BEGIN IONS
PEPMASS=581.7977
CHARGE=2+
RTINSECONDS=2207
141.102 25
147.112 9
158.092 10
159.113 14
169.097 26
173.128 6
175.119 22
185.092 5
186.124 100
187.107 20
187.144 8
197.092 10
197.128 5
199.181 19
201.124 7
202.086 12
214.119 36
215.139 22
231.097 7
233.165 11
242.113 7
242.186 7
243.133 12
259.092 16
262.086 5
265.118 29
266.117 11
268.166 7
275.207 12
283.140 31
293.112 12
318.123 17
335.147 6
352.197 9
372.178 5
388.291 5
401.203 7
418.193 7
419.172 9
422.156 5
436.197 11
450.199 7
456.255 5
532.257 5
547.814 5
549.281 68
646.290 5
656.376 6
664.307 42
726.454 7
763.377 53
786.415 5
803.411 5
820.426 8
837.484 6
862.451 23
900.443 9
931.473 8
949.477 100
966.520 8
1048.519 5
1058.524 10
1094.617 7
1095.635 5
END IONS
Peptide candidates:
* NVSVVDLTC[Carbamidomethyl]R (firm)
Modified residues: carbamidomethylation on C9
Formula: C47H83N15O17S
Intensity explained: 65%
Bonds covered: 8 of 9
Protein's organism: Madurella mycetomatis
Specificity: one end was not made by the enzyme
Stretches of unproven order: N1-V2
What each peak is:
158.092	y1-NH3
159.113	int(VS-CO)
169.097	int(VS-H2O)
175.119	y1
186.124	a2
187.107	int(VS)
187.144	int(LT-CO)
197.092	b2-NH3
197.128	int(LT-H2O)
214.119	b2
215.139	int(LT)
262.086	int(TC[Carbamidomethyl])
283.140	b3-H2O
318.123	y2-NH3
335.147	y2
401.203	int(SVVD)
419.172	y3-NH3
436.197	y3
532.257	y4-NH3
549.281	y4
664.307	y5
763.377	y6
862.451	y7
931.473	y8-H2O
949.477	y8

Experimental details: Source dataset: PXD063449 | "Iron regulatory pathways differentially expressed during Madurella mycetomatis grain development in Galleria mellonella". The material is from Madurella mycetomatis. Digestion of the proteins employed trypsin. Instrument: Q Exactive; fragmentation: HCD.